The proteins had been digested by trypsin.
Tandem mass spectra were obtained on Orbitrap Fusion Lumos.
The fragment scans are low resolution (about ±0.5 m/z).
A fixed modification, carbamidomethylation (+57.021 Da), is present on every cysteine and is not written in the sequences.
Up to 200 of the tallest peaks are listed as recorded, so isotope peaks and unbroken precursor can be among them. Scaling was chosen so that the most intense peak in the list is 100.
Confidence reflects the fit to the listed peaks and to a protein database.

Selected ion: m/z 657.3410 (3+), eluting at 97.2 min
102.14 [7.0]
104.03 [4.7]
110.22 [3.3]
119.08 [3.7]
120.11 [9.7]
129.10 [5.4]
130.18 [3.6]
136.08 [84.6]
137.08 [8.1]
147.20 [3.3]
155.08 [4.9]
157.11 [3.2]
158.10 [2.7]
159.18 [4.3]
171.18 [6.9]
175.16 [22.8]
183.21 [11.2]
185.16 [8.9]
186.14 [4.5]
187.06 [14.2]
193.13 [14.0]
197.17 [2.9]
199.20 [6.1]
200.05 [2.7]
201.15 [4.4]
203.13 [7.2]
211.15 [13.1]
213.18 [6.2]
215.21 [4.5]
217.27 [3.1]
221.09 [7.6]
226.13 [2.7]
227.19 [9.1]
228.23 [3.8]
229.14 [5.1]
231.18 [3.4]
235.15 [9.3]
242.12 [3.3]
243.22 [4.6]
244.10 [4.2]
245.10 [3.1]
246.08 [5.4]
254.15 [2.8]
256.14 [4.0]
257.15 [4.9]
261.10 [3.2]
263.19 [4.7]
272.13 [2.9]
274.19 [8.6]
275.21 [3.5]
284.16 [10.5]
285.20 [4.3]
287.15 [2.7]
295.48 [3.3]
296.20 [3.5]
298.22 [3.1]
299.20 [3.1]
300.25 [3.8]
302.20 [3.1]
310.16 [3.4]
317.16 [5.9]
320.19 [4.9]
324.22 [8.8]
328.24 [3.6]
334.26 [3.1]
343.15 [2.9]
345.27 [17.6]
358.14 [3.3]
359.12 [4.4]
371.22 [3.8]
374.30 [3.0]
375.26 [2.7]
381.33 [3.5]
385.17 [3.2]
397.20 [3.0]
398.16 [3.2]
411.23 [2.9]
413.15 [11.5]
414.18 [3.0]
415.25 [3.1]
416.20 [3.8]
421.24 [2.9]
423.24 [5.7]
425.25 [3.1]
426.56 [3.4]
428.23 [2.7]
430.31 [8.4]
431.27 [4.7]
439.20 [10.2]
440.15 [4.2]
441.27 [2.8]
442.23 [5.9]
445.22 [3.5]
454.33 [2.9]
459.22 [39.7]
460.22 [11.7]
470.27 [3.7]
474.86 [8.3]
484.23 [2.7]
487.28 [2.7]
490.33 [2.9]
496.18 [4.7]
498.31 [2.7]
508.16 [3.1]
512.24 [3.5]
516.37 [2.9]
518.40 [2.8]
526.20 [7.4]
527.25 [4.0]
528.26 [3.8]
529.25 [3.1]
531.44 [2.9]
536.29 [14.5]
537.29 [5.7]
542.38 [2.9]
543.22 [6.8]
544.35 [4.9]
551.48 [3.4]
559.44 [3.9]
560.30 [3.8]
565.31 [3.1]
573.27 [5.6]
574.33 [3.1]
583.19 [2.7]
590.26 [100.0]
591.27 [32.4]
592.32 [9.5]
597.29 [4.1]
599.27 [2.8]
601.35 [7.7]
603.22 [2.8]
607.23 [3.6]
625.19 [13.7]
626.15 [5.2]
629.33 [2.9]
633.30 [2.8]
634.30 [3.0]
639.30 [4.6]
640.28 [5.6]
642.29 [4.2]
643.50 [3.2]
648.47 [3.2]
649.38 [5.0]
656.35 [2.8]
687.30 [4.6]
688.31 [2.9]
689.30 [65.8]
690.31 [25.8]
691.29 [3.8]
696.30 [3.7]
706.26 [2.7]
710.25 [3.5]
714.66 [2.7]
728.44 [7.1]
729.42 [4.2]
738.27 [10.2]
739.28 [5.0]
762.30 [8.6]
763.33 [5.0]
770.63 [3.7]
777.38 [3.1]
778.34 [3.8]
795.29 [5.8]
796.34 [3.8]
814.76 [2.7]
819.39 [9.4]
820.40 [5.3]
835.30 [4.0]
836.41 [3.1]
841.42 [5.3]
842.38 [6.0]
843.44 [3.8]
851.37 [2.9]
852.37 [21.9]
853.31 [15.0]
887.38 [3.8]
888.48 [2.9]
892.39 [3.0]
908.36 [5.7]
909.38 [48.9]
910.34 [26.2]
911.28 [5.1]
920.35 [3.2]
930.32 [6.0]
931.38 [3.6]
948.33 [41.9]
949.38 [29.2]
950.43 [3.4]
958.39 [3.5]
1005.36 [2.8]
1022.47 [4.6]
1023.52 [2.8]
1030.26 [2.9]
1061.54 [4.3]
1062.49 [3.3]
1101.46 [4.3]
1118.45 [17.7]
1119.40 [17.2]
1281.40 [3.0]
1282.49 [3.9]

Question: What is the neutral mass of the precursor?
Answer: It is 1969.001 Da, since (m/z − 1.00728) × 3 gives that value.

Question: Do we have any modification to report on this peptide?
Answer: Modifications to report: none.

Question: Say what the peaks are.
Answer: 590.26 = y5, 136.08 = Imm-Y, 689.30 = y6, 909.38 = y8, 948.33 = b9, 459.22 = y4, 591.27 = y5 13C, 949.38 = b9 13C, 910.34 = y8 13C, 690.31 = y6 13C, 175.16 = y1, 852.37 = y7, 1118.45 = b11, 345.27 = y3 or y6++, 853.31 = y7 13C, 536.29 = b5, 193.13 = b2-H2O, 211.15 = b2, 460.22 = y4 13C, 819.39 = b8, 324.22 = b3, 762.30 = b7, 274.19 = y2, 474.86 = b9++, 537.29 = b5 13C, 820.40 = b8 13C, 763.33 = b7 13C, 104.03 = Imm-M, 1022.47 = y9, 1061.54 = b10, 1062.49 = b10 13C, 421.24 = b4, 633.30 = b6, 1023.52 = y9 13C

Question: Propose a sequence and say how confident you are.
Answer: LPIPDPEGELGYVMNAVR, probability 99%

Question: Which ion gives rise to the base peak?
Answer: Assignment for m/z 590.26: y5, i.e. the last 5 residues (MNAVR), charge 1+.

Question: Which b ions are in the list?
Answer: b2, b3, b4, b5, b6, b7, b8, b9, b10 and b11.

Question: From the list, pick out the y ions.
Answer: y1, y2, y4, y5, y6, y7, y8 and y9.